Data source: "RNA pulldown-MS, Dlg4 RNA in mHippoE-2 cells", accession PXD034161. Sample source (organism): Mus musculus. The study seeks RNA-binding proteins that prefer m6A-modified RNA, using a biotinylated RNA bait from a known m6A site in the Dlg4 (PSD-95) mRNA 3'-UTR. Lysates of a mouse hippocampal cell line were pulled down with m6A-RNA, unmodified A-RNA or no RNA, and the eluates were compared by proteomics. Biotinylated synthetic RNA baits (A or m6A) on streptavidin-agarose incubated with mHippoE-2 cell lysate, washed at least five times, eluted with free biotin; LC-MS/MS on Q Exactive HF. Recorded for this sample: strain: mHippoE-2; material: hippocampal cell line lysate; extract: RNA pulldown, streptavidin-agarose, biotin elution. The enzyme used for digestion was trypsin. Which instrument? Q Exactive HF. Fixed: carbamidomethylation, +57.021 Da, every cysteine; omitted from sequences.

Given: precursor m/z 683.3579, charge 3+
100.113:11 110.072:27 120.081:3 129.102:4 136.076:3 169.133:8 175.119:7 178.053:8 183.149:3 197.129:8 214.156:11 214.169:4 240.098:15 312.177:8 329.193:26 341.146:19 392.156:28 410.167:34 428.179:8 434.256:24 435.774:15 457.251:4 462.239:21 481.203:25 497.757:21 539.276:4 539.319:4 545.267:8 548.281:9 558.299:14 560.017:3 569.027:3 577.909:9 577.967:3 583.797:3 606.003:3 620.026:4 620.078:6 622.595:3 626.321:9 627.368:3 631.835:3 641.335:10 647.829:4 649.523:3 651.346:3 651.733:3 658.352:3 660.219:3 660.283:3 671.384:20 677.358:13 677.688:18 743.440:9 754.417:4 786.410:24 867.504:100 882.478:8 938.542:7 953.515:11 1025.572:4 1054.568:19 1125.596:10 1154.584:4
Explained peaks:
- immonium H, 110.072
- b2-NH3++, 120.081
- y1, 175.119
- y2, 312.177
- b8++, 462.239
- b9++, 497.757
- b10-H2O++, 539.276
- b5, 545.267
- b10++, 548.281
- b11++, 583.797
- y11++, 631.835
- y5, 641.335
- b12++, 647.829
- b6, 658.352
- p-H2O+++, 677.358
- p-NH3+++, 677.688
- y6, 754.417
- b7, 786.410
- y7, 882.478
- y8, 953.515
- y9, 1054.568
- y10, 1125.596
Putative IDs:
1. RVSSDLQHATAQLSLEHR, probability 99%
Mass error: -2.0 ppm
Intensity explained: 33%
Cleavages seen: 11 of 17
Source protein: ETS domain-containing transcription factor ERF (Erf, P70459)
Position in protein: 532-549
Protein's organism: Mus musculus
Measured neutral mass: 2047.052 Da